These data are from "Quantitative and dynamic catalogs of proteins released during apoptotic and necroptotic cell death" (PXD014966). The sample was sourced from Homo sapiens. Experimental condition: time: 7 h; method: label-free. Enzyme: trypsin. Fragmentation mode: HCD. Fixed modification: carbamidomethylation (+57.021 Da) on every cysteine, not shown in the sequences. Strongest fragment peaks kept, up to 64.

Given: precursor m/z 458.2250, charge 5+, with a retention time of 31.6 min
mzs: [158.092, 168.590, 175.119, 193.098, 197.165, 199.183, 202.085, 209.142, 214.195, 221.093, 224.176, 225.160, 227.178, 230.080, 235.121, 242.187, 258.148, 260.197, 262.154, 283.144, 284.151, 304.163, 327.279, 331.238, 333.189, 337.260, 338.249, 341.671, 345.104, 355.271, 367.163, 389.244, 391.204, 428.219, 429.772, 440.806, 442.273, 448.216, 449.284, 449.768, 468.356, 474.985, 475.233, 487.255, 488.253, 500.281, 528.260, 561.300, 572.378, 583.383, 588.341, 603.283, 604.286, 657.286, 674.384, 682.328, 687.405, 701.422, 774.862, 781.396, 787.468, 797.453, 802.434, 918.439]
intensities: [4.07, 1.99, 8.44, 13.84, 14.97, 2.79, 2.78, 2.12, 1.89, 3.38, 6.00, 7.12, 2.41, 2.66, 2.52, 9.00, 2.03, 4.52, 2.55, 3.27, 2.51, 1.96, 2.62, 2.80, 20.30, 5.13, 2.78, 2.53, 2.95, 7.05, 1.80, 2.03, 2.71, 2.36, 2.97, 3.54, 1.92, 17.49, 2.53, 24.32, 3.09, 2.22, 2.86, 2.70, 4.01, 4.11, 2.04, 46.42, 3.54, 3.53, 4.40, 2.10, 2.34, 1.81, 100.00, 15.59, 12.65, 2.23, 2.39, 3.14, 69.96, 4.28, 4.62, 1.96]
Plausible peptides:
1. GYLGPPHQGPPMHHVPGHESR | 90%
Modifications: none
Molecular formula: C101H147N33O27S
Calculated monoisotopic mass: 2286.0865 Da
Explained intensity: 13%
Protein: Cleavage stimulation factor subunit 2 (CSTF2, P33240)
Protein's organism: Homo sapiens
Residues the ladder does not order: G1-Y2, L3-G4, P6-H13, P16-G17, H18-E19
Ions assigned: 158.092 -> y_1-NH3 | 175.119 -> y_1 | 193.098 -> a_2 | 221.093 -> b_2 | 262.154 -> y_2 | 341.671 -> y_6 2+ | 391.204 -> b_4 | 488.253 -> b_5 | 528.260 -> y_4 | 682.328 -> y_6 | 774.862 -> y_14-NH3 2+ | 781.396 -> y_7 | 918.439 -> y_8